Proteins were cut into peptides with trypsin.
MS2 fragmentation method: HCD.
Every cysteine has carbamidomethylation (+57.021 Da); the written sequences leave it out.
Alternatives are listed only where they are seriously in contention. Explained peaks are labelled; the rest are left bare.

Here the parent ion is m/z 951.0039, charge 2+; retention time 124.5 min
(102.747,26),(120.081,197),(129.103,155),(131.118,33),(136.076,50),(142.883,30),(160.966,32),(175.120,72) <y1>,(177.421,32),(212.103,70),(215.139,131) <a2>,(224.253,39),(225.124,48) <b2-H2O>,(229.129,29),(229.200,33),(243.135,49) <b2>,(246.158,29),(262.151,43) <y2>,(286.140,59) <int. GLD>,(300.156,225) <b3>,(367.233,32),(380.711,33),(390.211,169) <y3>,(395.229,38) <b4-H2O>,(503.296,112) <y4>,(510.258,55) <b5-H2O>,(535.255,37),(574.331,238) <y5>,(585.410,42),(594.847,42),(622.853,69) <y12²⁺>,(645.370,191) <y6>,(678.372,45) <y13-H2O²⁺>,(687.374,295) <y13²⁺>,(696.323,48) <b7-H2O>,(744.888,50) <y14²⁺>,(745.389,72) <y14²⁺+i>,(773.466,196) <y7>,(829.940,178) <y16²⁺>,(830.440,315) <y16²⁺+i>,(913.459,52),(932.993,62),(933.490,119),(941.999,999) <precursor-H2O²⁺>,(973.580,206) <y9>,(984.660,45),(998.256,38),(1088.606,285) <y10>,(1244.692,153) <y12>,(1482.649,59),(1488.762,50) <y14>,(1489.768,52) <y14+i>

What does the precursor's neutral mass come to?
1899.993 Da, where the mass equals 2 times (m/z − 1.00728).

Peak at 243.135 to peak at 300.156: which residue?
Observed difference: 57.021. Matching residue: glycine (G). Residue mass: 57.021.

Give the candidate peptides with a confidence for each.
ELGLDEGVDSLKAAIQSR - 99%

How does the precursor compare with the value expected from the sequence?
Calculation gives m/z 951.0024, hence an error of +1.6 ppm.

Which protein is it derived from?
DnaJ homolog subfamily C member 9 (DNAJC9, Q8WXX5), residues 206 to 223.

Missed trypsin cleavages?
Cleavage was missed after K12, for a total of 1.

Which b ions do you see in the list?
b2 and b3.